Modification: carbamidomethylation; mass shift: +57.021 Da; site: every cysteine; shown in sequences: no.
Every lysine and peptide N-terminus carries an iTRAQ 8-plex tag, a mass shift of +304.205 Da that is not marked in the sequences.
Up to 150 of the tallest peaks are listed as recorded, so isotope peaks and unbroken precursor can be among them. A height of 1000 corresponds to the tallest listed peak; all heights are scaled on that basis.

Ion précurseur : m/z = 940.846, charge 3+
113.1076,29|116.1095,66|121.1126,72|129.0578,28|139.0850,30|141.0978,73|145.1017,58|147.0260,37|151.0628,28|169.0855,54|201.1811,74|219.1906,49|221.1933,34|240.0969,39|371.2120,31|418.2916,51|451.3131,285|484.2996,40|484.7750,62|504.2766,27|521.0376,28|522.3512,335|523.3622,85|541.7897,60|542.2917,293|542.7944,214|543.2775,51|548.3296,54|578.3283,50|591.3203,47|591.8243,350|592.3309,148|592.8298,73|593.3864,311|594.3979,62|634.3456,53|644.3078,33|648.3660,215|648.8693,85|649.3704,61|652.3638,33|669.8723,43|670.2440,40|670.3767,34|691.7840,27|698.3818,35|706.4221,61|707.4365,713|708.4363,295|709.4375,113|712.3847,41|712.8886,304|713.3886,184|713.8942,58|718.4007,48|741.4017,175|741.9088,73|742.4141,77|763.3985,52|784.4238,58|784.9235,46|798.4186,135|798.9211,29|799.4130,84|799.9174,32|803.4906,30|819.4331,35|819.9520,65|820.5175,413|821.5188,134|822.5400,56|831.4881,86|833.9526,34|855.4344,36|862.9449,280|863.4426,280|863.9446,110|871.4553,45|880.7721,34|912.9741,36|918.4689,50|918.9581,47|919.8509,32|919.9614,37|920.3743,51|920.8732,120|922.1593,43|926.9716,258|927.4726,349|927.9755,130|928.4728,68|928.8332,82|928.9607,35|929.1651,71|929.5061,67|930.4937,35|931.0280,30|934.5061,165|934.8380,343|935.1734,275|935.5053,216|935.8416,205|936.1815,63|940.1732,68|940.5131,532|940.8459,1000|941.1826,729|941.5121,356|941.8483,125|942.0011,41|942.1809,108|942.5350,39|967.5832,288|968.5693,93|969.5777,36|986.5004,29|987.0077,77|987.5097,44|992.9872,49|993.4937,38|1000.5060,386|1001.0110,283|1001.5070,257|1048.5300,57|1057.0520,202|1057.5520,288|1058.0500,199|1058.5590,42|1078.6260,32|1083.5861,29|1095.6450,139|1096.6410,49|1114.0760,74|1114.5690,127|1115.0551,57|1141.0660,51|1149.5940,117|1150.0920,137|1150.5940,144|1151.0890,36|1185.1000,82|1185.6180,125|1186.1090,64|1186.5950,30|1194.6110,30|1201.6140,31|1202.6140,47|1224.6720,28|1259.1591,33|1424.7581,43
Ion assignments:
- y1 +K, 451.3131
- y2 +A, 522.3512
- y3 +A, 593.3864
- y4 +N, 707.4365
- y5 +I, 820.5175
- y6 +F, 967.5832
- y6^2, 484.2996
- y7 +Q, 1095.6450
- y7^2, 548.3296
- y8 +E, 1224.6720
- y9^2 +N, 669.8723
- y10^2 +G, 698.3818
- y12^2 +LE, 819.4331
- y19^2, 1201.6140
- b1 +L, 418.2916
- b4 +GEH, 741.4017
- b4^2, 371.2120
- b5 +N, 855.4344
- b6 +I, 968.5693
- b6^2, 484.7750
- b7 +D, 1083.5861
- b7^2, 542.2917
- b8^2 +V, 591.8243
- b9^2 +L, 648.3660
- b10 +E, 1424.7581
- b10^2, 712.8886
- b12^2 +GN, 798.4186
- b13^2 +E, 862.9449
- b14^2 +Q, 926.9716
- b15^2 +F, 1000.5060
- b16^2 +I, 1057.0520
- b17^2 +N, 1114.0760
- b18^2 +A, 1149.5940
- b19^2 +A, 1185.1000
- y5-NH3, 803.4906
- y7-NH3, 1078.6260
- b14-NH3^2, 918.4689
- b16-NH3^2, 1048.5300
- b18-NH3^2, 1141.0660
- parent-H2O^3, 934.5061
- parent-NH3^3, 934.8380
- parent^3, 940.5131
- tag reporter, 113.1076
- tag reporter, 116.1095
- tag reporter, 121.1126
- y2 iso1, 523.3622
- b7^2 iso1, 542.7944
- b8^2 iso1, 592.3309
- b8^2 iso2, 592.8298
- y3 iso1, 594.3979
- b9^2 iso1, 648.8693
- b9^2 iso2, 649.3704
- y9^2 iso1, 670.3767
- y4 iso1, 708.4363
- y4 iso2, 709.4375
- b10^2 iso1, 713.3886
- b10^2 iso2, 713.8942
- b4 iso1, 742.4141
- b12^2 iso1, 798.9211
- y5 iso1, 821.5188
- b13^2 iso1, 863.4426
- b13^2 iso2, 863.9446
- b14-NH3^2 iso1, 918.9581
- b14^2 iso1, 927.4726
- b14^2 iso2, 927.9755
- b14^2 iso3, 928.4728
- parent-NH3^3 iso1, 935.1734
- parent-NH3^3 iso2, 935.5053
- parent-NH3^3 iso3, 935.8416
- parent^3 iso1, 940.8459
- parent^3 iso2, 941.1826
- parent^3 iso3, 941.5121
- b6 iso1, 969.5777
- b15^2 iso1, 1001.0110
- b15^2 iso2, 1001.5070
- b16^2 iso1, 1057.5520
- b16^2 iso2, 1058.0500
- b16^2 iso3, 1058.5590
- y7 iso1, 1096.6410
- b17^2 iso1, 1114.5690
- b17^2 iso2, 1115.0551
- b18^2 iso1, 1150.0920
- b18^2 iso2, 1150.5940
- b18^2 iso3, 1151.0890
- b19^2 iso1, 1185.6180
- b19^2 iso2, 1186.1090
- b19^2 iso3, 1186.5950
Possible peptides: {"LGEHNIDVLEGNEQFINAAK picked at isotope +1": 0.90}
Mods: only the fixed ones
Molecular formula: C110[13C]14H199N33[15N]2O39
Share of listed intensity explained: 82%
Cleavages seen: 17 of 19
Precursor neutral mass: 2819.516 Da (M+1 peak)

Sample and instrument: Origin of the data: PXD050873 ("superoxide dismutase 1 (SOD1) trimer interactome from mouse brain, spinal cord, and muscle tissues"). This one is from Mus musculus. Cleavage enzyme: trypsin. For these measurements the instrument was 5800 TOF/TOF.